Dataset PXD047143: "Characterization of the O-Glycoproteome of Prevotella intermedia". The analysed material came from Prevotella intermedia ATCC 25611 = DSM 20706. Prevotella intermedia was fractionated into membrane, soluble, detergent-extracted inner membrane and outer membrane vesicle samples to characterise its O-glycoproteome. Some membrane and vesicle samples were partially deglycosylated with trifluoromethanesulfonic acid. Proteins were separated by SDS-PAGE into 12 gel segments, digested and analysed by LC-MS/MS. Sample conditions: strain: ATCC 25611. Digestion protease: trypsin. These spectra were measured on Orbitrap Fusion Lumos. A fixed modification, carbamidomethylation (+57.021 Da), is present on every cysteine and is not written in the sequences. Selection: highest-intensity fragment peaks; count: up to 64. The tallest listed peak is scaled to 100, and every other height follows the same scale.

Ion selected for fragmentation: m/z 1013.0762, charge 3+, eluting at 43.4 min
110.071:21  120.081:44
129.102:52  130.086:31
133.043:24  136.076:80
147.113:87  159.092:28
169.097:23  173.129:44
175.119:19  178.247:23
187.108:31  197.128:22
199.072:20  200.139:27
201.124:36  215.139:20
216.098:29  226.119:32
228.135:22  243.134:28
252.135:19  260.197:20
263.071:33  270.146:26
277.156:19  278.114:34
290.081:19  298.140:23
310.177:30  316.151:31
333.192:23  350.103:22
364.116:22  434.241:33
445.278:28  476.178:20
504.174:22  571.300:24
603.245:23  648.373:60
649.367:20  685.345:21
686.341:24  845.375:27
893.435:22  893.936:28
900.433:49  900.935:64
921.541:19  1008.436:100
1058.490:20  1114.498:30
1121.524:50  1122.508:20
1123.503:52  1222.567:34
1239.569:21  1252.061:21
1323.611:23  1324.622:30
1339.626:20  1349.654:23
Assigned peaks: {"imm. H": 110.071, "imm. F": 120.081, "y1-H2O": 129.102, "y1-NH3": 130.086, "imm. C(cam)": 133.043, "imm. Y": 136.076, "y1": 147.113, "imm. W": 159.092, "a2": 173.129, "b2": 201.124, "b3-H2O": 298.140, "b3": 316.151, "y2": 333.192, "y3": 434.241, "y4": 571.300, "b6-H2O": 603.245, "y5": 685.345, "y6": 845.375, "y7": 1008.436, "y8": 1121.524, "y9": 1222.567, "y10": 1323.611, "y10 iso1": 1324.622}
Candidate peptides:
1. VTDMSSM[Oxidation]FSFCEEM[Oxidation]TTIYCNHTWK (confidence 0.85)
2. VTDM[Oxidation]SSM[Oxidation]FSFCEEMTTIYCNHTWK (confidence 0.10)
3. VTDM[Oxidation]SSMFSFCEEM[Oxidation]TTIYCNHTWK (confidence 0.05)
The fragments leave the site open.
Modifications: oxidation on M7 and oxidation on M14 | Elemental formula: C129H189N31O44S5 | Theoretical neutral mass: 3036.2108 Da | Error: -1.3 ppm | Matched intensity: 45% | Measured neutral mass: 3036.207 Da